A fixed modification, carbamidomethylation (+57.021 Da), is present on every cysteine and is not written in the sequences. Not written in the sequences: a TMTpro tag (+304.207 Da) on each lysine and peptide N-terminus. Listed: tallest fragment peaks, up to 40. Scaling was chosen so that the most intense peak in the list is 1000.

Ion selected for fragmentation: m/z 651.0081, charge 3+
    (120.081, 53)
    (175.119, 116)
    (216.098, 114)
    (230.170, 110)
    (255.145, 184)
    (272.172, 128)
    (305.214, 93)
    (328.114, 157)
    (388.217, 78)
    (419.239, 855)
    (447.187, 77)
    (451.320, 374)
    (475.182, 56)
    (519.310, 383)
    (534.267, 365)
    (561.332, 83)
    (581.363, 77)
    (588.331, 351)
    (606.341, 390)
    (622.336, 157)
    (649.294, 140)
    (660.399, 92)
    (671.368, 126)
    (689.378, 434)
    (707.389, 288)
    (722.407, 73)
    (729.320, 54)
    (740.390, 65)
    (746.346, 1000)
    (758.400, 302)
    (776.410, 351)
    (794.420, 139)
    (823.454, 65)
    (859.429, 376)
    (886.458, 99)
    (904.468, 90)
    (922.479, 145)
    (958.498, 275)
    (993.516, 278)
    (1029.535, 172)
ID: DVSTSQAVLPDDFPR
Confidence: 99%
Other candidates: -
Chemical formula: C79[13C]7H136N20[15N]2O29 | Theoretical neutral mass: 1950.0019 Da | Mass error: +0.3 ppm | Share of listed intensity explained: 80% | Bond coverage: 13 of 14 | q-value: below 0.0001 | Source protein: Insulin-like growth factor 2 (Igf2, P09535) | Location: 93-107 | Order not shown by the fragments: D1-V2
Annotation: 120.081 imm. F; 175.119 y1+; 216.098 int. SQ; 255.145 y2-NH3+; 272.172 y2+; 305.214 tag ion; 328.114 int. PDD; 419.239 y3+; 475.182 int. PDDF; 519.310 b2+; 534.267 y4+; 588.331 b3-H2O+; 606.341 b3+; 649.294 y5+; 689.378 b4-H2O+; 707.389 b4+; 729.320 y6-NH3+; 746.346 y6+; 776.410 b5-H2O+; 794.420 b5+; 859.429 y7+; 904.468 b6-H2O+; 922.479 b6+; 958.498 y8+; 993.516 b7+; 1029.535 y9+

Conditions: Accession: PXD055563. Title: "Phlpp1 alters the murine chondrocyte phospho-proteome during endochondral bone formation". organism=Mus musculus. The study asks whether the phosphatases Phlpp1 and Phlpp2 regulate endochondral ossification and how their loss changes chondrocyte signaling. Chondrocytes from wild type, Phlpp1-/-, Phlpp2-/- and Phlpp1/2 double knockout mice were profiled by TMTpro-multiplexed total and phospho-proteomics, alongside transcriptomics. Experimental condition: material: chondrocytes; extract: total protein (unenriched); fraction: 05. For digestion, trypsin was used. Instrument: Orbitrap Fusion Lumos.